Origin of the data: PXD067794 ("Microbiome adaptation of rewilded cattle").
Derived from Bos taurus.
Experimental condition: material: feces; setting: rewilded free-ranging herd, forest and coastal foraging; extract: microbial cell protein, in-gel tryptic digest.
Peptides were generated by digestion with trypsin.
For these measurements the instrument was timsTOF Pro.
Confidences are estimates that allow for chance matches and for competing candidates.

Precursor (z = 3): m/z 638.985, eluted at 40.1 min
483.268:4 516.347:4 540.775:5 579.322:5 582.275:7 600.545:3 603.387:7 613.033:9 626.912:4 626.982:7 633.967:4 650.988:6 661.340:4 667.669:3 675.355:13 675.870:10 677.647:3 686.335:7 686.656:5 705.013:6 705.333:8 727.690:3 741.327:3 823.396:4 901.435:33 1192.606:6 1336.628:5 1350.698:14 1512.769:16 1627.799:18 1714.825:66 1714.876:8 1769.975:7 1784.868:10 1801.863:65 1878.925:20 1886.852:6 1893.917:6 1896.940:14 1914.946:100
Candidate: LSSDYGVLKEDEGIAYR
Certainty: high, 99%
Mods: none | Chemical formula: C84H131N21O30 | Calculated mass: 1913.9371 Da | Explained intensity: 63% | Bond coverage: 8 of 16 | Source protein: Peroxiredoxin-2 (PRDX2, Q9BGI3) | Residues: 112-128 | Protein's organism: Bos taurus
Peak labels: 579.322 (y5); 823.396 (y7); 540.775 (y9(2+)); 675.355 (y12(2+)); 1512.769 (y13); 1627.799 (y14); 1714.825 (y15); 1801.863 (y16); 901.435 (y16(2+)); 1336.628 (b12); 1914.946 (parent)